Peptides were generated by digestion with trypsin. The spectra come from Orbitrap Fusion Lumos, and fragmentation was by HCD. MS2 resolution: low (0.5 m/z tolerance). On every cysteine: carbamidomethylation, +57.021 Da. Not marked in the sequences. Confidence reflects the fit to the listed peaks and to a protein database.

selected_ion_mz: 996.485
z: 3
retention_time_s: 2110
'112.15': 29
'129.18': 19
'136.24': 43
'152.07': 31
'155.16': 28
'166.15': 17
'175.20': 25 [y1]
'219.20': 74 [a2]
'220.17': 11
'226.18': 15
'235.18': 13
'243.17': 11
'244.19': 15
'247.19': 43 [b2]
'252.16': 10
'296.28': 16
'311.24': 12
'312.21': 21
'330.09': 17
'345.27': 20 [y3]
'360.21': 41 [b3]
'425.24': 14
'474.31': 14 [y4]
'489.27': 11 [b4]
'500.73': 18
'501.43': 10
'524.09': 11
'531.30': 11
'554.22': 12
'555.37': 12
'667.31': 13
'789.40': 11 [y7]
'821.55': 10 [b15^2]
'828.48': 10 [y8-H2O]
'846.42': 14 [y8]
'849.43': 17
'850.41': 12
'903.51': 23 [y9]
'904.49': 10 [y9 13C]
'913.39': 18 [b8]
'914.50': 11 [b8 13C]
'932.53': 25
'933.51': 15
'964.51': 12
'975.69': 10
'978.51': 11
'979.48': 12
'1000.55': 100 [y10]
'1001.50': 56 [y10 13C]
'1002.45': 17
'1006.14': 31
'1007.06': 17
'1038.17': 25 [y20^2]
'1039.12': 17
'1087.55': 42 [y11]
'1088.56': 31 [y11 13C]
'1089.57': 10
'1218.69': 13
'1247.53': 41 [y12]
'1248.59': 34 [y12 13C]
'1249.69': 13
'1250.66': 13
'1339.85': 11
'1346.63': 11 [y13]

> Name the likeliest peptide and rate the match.
M[Oxidation]VLETGEHPGALKDM[Oxidation]VCSPGGTTIEAVR - 0.99

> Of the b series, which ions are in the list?
b2, b3, b4, b8 and b15.

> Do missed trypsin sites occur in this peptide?
The sequence shows 1: after K13.

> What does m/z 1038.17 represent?
The peak at m/z 1038.17 is the ion y20^2, which here means the last 20 residues (PGALKDMVCSPGGTTIEAVR), charge 2+.